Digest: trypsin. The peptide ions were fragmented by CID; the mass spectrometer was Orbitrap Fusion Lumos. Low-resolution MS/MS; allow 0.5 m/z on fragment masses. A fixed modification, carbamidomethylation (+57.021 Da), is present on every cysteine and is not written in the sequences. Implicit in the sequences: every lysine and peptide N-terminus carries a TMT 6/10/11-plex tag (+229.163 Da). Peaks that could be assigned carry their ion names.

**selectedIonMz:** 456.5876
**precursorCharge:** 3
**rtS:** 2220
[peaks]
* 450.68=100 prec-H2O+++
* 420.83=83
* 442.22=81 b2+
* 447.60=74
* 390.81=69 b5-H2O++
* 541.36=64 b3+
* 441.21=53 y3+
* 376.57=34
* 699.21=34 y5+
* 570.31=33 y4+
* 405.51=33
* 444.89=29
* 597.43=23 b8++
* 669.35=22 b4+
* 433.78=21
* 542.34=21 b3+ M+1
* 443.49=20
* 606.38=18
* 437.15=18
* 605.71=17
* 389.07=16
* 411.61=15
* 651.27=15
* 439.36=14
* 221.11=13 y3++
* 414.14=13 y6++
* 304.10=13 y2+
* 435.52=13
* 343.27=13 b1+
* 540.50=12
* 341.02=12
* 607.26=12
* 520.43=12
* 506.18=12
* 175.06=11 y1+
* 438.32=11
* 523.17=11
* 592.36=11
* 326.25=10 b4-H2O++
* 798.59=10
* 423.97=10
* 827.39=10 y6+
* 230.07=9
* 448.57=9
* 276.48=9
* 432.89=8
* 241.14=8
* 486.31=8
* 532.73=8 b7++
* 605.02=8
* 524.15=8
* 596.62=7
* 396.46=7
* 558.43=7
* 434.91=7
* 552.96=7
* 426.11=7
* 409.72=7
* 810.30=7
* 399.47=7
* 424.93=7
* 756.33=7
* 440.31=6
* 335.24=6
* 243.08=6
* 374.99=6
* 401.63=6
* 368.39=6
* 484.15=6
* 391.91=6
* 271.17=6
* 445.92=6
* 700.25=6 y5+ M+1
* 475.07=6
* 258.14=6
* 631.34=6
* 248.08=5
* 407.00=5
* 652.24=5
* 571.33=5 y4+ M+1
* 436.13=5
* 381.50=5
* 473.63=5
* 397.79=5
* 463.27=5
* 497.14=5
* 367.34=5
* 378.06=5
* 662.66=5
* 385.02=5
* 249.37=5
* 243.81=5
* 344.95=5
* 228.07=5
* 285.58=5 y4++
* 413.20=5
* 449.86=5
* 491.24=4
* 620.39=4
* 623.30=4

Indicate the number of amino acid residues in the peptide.
9 residues in total.

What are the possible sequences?
- LVVQEEHER, confident

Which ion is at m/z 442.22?
The ion b2+ accounts for m/z 442.22: the first 2 residues (LV), charge 1+.

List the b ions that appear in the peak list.
b1, b2, b3, b4, b7 and b8.

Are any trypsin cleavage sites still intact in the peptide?
No, none.